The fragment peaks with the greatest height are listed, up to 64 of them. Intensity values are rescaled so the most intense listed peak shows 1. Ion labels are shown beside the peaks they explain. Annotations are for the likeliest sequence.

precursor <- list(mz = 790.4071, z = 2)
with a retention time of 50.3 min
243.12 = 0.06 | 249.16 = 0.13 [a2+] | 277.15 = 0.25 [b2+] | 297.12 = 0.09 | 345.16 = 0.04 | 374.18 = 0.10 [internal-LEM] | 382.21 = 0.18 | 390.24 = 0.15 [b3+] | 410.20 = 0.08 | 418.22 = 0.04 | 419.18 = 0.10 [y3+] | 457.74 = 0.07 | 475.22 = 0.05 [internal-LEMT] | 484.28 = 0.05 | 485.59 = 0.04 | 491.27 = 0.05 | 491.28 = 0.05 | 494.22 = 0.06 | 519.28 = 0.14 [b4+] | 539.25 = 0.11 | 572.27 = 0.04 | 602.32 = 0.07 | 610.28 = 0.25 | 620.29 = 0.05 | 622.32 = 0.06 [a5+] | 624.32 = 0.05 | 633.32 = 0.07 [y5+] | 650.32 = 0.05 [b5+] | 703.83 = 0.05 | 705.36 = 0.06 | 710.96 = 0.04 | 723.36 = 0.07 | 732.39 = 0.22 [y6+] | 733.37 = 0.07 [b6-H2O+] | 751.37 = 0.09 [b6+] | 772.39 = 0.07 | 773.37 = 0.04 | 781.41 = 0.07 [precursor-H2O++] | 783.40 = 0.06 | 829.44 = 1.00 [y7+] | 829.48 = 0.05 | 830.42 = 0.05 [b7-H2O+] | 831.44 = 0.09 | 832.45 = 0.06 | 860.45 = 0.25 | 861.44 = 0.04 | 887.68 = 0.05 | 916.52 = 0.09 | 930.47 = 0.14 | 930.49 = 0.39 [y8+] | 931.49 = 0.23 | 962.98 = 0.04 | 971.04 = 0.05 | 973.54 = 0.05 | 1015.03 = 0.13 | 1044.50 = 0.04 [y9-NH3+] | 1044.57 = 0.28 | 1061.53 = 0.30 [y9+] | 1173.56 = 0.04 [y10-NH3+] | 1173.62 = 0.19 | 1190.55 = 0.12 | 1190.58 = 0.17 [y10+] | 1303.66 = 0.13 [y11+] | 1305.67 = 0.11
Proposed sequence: IYLEMTPVTIDER, secure, 99%
Modified residues: none; Calculated monoisotopic mass: 1578.7963 Da; Share of listed intensity explained: 49%; Cleavages seen: 8 of 12; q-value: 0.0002; Protein match: DNA-directed RNA polymerase subunit beta (NEF87_002137, A0ABY6HSL7); Position in protein: 104-116; Taxon: Candidatus Lokiarchaeum

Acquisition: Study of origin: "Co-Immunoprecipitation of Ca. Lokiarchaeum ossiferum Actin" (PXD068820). Species sampled: Candidatus Lokiarchaeum ossiferum. Experimental condition: material: formaldehyde-crosslinked cell lysate; treatment: anti-Lokiactin antibody pull-down; extract: immunoprecipitation, on-bead digest. Enzyme used for proteolysis: trypsin. The measurements were made on timsTOF HT.